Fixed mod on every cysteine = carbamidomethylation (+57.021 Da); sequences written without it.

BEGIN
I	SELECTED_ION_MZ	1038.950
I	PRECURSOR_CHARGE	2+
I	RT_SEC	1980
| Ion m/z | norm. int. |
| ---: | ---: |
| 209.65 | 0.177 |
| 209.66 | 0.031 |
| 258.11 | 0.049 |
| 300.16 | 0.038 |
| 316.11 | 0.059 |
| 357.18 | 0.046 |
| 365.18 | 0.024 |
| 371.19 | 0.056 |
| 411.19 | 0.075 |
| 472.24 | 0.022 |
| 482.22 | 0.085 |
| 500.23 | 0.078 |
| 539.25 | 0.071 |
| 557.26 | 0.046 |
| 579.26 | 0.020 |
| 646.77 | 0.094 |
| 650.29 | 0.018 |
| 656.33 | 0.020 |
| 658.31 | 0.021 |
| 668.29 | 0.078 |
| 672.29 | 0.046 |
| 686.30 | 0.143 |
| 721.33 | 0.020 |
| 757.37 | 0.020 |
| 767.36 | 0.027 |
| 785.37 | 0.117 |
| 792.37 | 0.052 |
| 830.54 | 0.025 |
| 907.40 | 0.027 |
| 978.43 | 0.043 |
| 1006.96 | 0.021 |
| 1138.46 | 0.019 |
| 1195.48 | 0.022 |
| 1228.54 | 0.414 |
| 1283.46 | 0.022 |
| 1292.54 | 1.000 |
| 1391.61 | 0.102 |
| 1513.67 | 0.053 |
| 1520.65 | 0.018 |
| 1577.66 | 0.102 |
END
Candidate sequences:
  EGELAGEVPGCADAAAM(ox)QER, 0.99
Modified residues: oxidation on M17; Elemental formula: C82H133N25O34S2; Theoretical neutral mass: 2075.8888 Da; Matched intensity: 89%; Bonds covered: 13 of 19; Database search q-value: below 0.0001; Order not shown by the fragments: E1-E3, L4-A5, M17-R20
Fragment assignments:
y4 579.26
y5 650.29
y6 721.33
y7 792.37
y8 907.40
y9 978.43
y10 1138.46
y11 1195.48
y12 1292.54
y12²⁺ 646.77
y13 1391.61
y14 1520.65
y15 1577.66
b3 316.11
b5 500.23
b6 557.26
b7 686.30
b8 785.37
y12-CH4SO 1228.54
y15-CH4SO 1513.67
b4-H2O 411.19
b5-H2O 482.22
b6-H2O 539.25
b7-H2O 668.29
b8-H2O 767.36
a5 472.24
a7 658.31
a8 757.37
int QE 258.11
int GEL 300.16
int AGEV 357.18
int GELA 371.19

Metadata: In terms of species, the sample is from Cupriavidus necator H16. Bead-beating lysis in urea/TEAB, DTT reduction, chloroacetamide alkylation, Lys-C and trypsin digestion, SPE cleanup; nanoLC C18 (50 cm) 90 min gradient on Q Exactive HF, data-dependent top-8 acquisition, label-free. Enzyme: trypsin. Recorded with HCD fragmentation (instrument: Q Exactive HF).